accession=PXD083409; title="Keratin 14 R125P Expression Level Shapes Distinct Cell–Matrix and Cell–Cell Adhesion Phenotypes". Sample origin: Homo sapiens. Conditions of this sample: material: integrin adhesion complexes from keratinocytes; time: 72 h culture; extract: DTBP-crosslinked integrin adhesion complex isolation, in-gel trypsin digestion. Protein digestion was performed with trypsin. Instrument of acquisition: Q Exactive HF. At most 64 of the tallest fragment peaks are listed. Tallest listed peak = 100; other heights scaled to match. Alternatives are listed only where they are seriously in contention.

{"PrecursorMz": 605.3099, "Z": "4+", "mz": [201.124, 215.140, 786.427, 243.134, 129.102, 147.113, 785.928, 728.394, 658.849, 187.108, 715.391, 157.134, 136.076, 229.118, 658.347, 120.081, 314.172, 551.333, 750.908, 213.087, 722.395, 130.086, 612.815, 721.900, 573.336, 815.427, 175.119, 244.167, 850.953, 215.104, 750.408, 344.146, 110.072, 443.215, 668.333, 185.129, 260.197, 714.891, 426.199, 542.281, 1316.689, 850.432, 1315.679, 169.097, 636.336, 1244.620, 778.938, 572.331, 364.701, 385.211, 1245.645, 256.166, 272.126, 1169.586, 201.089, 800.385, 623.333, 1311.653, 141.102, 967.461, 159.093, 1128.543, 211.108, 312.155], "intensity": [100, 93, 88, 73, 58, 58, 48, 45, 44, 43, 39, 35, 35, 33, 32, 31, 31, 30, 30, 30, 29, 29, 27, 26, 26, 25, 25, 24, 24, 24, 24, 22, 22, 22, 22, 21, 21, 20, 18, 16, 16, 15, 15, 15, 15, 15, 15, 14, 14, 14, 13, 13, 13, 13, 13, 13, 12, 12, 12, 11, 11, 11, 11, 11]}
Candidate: VDIDVPDVNVQGPDWHLKM[+15.9949]PK
P(correct): 90%
Modifications: oxidation on M19 | Formula: C108H168N28O33S | Share of listed intensity explained: 21% | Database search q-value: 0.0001 | Protein: Neuroblast differentiation-associated protein AHNAK (AHNAK, Q09666) | Organism: Homo sapiens | Measured neutral mass: 2417.210 Da | Order taken from the database: V1-D2, I3-D4, P6-N9, V10-Q11, G12-M19
Matched peaks:
ion	m/z
y(1)	147.113
y(2)	244.167
y(10) 2+	612.815
b(2)	215.104
b(4)	443.215
b(5)	542.281
b(9)	967.461
y(1)-H2O	129.102
y(1)-NH3	130.086
y(11)-NH3 2+	668.333
a(2)	187.108
imm H	110.072
imm W	159.093